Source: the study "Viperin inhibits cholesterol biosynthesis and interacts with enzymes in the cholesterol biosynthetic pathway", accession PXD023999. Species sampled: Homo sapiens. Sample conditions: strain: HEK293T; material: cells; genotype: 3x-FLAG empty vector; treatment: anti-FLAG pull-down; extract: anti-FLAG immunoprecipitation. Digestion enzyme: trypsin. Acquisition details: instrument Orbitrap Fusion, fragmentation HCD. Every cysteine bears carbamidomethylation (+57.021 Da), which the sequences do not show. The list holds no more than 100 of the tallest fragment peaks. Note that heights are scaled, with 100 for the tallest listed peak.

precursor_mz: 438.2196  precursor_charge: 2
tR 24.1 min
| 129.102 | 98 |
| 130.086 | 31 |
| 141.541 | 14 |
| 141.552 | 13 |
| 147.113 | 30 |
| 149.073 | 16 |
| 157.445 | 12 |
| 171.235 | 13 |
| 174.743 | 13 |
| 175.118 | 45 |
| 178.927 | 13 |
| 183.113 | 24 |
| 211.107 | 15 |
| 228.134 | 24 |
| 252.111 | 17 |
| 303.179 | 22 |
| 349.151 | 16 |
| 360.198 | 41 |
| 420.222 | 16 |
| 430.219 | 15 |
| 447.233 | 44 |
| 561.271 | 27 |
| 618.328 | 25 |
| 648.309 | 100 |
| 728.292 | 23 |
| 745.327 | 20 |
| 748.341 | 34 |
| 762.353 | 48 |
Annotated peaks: {"y1 +R": 175.12, "y3 +AG": 303.18, "y4 +G": 360.20, "y5 +S": 447.23, "y6 +N": 561.27, "y7 +S": 648.31, "y8 +N": 762.35, "b2 +LN": 228.13, "y8-NH3": 745.33, "b2-NH3": 211.11}
Top candidate: LNSNSGAGR
Match probability: 99%
Alternative assignments: n/a
Modified residues: none | Calculated monoisotopic mass: 874.4257 Da | Precursor mass error: -1.2 ppm | Bonds covered: 7 of 8 | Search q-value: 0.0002 | From protein: E3 ubiquitin-protein ligase UBR5 (UBR5, O95071) | Position in protein: 92-100